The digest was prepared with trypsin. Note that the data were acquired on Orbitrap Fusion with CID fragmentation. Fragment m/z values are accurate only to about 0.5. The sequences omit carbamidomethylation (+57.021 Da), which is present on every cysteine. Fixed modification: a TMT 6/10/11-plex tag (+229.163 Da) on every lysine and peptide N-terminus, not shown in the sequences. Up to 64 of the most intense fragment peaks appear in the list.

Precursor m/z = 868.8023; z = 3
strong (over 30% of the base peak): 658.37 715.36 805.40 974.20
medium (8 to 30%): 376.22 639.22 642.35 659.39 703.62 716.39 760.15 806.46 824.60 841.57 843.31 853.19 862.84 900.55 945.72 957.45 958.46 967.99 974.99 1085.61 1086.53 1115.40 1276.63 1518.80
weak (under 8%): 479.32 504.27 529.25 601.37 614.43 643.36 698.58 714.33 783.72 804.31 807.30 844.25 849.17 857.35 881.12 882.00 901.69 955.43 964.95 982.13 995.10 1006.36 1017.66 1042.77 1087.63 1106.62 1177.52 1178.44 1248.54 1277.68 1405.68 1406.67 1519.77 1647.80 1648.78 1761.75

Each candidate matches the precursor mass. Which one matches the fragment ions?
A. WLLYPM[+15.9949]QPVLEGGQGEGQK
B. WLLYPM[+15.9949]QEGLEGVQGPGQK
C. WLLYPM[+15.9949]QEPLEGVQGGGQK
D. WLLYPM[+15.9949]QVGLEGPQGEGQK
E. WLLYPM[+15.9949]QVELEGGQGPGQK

E fits best. Matched b and y ion counts: 9 for A, 13 for B, 10 for C, 10 for D and 20 for E.

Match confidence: almost certain
Ion assignments:
ion	m/z
b15^2+	974.20
y5	715.36
b4	805.40
y4	658.37
b4 M+1	806.46
y8	957.45
b3	642.35
y5 M+1	716.39
b11^2+	824.60
y1	376.22
y15^2+ or y7	900.55
b9^2+	703.62
b10^2+	760.15
b18^2+	1115.40
parent-18^3+	862.84
y4 M+1	659.39
b14^2+	945.72
b8	1276.63
b12^2+	853.19
y8 M+1	958.46
b10	1518.80
b8 M+1	1277.68
b9	1405.68
b10 M+1	1519.77
b9 M+1	1406.67
b11	1647.80
b3 M+1	643.36
y12^2+	714.33
b7	1177.52
y2	504.27
b15-18^2+	964.95
y8^2+	479.32
b11 M+1	1648.78
y16^2+	982.13
b7 M+1	1178.44
b2	529.25
b13	1761.75
a3	614.43